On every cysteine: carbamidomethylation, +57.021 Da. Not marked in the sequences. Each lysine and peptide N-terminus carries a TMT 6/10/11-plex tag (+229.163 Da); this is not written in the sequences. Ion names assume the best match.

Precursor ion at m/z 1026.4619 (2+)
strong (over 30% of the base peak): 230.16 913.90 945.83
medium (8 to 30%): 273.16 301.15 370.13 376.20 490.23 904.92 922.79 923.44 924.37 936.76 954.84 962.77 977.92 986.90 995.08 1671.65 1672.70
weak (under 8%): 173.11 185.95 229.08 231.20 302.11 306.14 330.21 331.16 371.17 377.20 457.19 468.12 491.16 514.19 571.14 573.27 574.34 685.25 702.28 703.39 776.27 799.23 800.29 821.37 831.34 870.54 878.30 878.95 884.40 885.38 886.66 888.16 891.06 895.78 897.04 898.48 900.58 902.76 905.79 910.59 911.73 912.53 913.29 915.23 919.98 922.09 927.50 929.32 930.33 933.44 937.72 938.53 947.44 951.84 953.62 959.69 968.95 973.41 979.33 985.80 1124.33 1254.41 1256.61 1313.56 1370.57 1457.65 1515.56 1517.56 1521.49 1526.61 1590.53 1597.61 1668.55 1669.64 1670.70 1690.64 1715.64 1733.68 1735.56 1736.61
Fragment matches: no assignments
Top candidate: unidentified

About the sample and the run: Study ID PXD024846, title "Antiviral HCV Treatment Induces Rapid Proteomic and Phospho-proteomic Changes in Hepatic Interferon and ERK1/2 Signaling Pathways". Derived from Homo sapiens. Sample details: material: liver biopsy; clinical group: chronic hepatitis C virus infection; treatment: before and after direct-acting antiviral therapy mixed in TMT plex. Acquisition instrument: Orbitrap Fusion. Expect fragment mass errors of up to 0.5 m/z.